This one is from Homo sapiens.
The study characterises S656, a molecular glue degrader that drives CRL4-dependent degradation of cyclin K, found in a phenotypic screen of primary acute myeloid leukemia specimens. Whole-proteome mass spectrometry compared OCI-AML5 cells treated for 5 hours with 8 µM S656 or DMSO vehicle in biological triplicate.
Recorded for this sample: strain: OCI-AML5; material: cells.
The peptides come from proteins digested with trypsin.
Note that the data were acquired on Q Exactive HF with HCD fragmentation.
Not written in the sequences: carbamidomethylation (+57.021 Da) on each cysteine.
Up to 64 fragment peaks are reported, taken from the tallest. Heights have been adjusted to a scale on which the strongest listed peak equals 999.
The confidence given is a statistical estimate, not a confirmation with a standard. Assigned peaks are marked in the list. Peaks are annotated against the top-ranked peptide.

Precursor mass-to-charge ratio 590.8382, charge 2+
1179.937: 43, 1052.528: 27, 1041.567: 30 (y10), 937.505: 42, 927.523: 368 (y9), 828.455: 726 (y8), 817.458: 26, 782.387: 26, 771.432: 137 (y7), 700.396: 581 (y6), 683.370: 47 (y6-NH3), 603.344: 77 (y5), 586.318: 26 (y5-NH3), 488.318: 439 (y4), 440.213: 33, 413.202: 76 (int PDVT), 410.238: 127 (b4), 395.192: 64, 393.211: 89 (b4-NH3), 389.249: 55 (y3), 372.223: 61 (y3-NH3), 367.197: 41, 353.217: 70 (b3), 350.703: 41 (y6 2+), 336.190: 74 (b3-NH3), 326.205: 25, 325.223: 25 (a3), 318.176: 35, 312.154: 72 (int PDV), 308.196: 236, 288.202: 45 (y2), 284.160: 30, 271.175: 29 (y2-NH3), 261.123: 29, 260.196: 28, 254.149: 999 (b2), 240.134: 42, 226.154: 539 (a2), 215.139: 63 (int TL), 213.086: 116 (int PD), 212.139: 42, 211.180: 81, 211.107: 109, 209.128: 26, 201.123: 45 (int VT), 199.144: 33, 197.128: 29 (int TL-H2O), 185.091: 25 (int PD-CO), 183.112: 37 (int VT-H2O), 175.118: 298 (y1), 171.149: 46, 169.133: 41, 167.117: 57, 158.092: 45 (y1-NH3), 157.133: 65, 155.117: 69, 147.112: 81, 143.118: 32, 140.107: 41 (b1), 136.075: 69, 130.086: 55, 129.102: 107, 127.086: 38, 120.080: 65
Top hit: (+26.02)-LNVGAPDVTLR, probability 0.85; other, probability 0.15
Mass error: +0.6 ppm
Backbone bonds with an ion: 10 of 10
Source protein: Neuroblast differentiation-associated protein AHNAK (AHNAK, Q09666)
Location: 5356-5366
Organism: Homo sapiens